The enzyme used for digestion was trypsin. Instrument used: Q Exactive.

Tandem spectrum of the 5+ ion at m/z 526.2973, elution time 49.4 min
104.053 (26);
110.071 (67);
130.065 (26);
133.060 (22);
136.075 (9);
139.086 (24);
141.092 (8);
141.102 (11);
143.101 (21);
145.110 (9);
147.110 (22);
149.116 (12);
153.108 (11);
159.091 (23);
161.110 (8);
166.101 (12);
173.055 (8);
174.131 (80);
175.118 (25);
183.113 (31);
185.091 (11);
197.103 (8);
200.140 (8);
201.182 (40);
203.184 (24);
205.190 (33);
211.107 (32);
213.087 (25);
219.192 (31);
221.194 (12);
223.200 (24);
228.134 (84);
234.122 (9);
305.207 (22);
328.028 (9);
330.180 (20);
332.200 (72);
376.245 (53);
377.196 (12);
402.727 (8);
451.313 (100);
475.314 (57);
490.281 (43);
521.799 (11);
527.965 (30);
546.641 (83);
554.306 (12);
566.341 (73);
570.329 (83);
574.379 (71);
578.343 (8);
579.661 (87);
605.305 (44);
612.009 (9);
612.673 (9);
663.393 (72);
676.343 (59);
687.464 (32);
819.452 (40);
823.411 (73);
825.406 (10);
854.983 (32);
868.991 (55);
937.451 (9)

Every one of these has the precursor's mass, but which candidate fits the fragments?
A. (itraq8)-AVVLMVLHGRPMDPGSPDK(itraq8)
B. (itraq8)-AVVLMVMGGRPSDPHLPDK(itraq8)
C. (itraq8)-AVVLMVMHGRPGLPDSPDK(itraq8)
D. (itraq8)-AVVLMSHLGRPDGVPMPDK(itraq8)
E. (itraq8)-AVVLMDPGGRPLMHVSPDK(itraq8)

D ((itraq8)-AVVLMSHLGRPDGVPMPDK(itraq8)).

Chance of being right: 0.99
Annotated peaks: 451.313 (y1+) | 566.341 (y2+) | 663.393 (y3+) | 332.200 (y3++) | 376.245 (b1+) | 475.314 (b2+) | 574.379 (b3+) | 687.464 (b4+) | 521.799 (b7++) | 578.343 (b8++) | 819.452 (b13++) | 546.641 (b13+++) | 868.991 (b14++) | 579.661 (b14+++) | 612.009 (b15+++) | 173.055 (internal DG) | 185.091 (internal PD-CO) | 213.087 (internal PD) | 104.053 (immonium M) | 110.071 (immonium H) | 305.207 (whole tag)